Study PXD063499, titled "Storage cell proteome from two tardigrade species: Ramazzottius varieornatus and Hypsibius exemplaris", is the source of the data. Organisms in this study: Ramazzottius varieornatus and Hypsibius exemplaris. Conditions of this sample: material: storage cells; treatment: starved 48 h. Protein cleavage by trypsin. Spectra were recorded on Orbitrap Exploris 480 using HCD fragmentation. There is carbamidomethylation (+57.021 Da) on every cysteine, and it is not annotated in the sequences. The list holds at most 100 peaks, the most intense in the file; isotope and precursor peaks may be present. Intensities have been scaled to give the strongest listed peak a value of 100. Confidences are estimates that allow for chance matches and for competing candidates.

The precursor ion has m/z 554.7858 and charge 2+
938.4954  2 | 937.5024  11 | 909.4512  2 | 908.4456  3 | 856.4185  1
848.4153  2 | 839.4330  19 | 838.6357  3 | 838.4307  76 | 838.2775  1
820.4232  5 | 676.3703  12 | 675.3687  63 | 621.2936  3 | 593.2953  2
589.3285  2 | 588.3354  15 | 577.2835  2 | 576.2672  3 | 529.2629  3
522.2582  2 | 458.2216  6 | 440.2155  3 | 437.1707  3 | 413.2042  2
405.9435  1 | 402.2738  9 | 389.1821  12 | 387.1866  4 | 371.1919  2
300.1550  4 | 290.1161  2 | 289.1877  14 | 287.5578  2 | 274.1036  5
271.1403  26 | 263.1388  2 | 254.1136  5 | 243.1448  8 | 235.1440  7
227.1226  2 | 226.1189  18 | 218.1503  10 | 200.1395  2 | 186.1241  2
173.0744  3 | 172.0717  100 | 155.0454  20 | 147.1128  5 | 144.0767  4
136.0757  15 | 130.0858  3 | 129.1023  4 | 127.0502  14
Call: GNVYSGELAAK [firm, 99%]
Modified residues: none | Molecular formula: C48H77N13O17 | Error: +0.9 ppm | Share of listed intensity explained: 83% | Bonds covered: 8 of 10 | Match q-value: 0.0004 | Organism: Hypsibius exemplaris | Precursor neutral mass: 1107.557 Da
Peak identities: 147.1128 (y1 +K); 218.1503 (y2 +A); 289.1877 (y3 +A); 402.2738 (y4 +L); 588.3354 (y6 +GE); 675.3687 (y7 +S); 838.4307 (y8 +Y); 937.5024 (y9 +V); 172.0717 (b2 +GN); 271.1403 (b3 +V); 129.1023 (y1-H2O); 130.0858 (y1-NH3); 200.1395 (y2-H2O); 820.4232 (y8-H2O); 155.0454 (b2-NH3); 254.1136 (b3-NH3); 144.0767 (a2); 243.1448 (a3); 235.1440 (int VY-CO); 263.1388 (int VY); 274.1036 (int SGE); 300.1550 (int GEL); 371.1919 (int GELA); 387.1866 (int SGEL); 437.1707 (int YSGE); 136.0757 (imm. Y); 173.0744 (b2 M+1); 676.3703 (y7 M+1); 839.4330 (y8 M+1)